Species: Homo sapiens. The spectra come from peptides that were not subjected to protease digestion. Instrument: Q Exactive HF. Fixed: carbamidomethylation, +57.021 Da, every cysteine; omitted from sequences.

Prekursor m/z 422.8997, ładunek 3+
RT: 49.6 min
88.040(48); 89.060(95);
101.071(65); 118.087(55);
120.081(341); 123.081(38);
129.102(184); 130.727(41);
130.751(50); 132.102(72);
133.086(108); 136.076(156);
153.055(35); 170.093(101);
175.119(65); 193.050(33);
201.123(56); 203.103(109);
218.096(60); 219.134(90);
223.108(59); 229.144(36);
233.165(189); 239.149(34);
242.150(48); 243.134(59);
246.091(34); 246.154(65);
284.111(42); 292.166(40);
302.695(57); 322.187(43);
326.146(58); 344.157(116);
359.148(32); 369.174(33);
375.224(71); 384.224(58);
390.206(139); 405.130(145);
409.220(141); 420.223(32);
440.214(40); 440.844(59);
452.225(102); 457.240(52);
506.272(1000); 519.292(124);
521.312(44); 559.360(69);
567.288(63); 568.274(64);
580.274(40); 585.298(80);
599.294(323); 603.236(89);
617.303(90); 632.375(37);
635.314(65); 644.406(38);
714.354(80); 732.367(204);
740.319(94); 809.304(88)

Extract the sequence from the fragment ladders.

At charge 3+, a precursor m/z of 422.8997 gives a neutral mass of 1265.677 Da.

Series: y; read from: C-terminus; start: water plus a proton (19.018):
y1 175.119: +156.101 = R
y2 322.187: +147.068 = F
y3 409.220: +87.033 = S
y4 506.272: +97.052 = P
y5 635.314: +129.042 = E
Interval from the last y ion to the full peptide (MH+): 631.37 = a gap of unknown composition

In the b series, reading runs from the N-terminus and begins at a proton (1.007):
b2 292.166: +291.159 = perhaps K + Y (order unknown)
b3 420.223: +128.057 = Q
b4 519.292: +99.069 = V
b5 632.375: +113.083 = L/I

Putting the steps together: [291.159]QVLEPSFR. This is not a full sequence. I and L are not distinguished.

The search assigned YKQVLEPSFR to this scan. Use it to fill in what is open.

YK weighs 291.158, for the gap of 291.159.
Its calculated mass is 1265.677 Da, and the precursor gives 1265.677.

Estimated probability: 99%
Labelled peaks: 506.272 -> y4; 120.081 -> Imm-F; 136.076 -> Imm-Y; 409.220 -> y3; 519.292 -> b4; 617.303 -> y5-H2O; 175.119 -> y1; 635.314 -> y5; 101.071 -> Imm-Q; 322.187 -> y2; 292.166 -> b2; 632.375 -> b5; 420.223 -> b3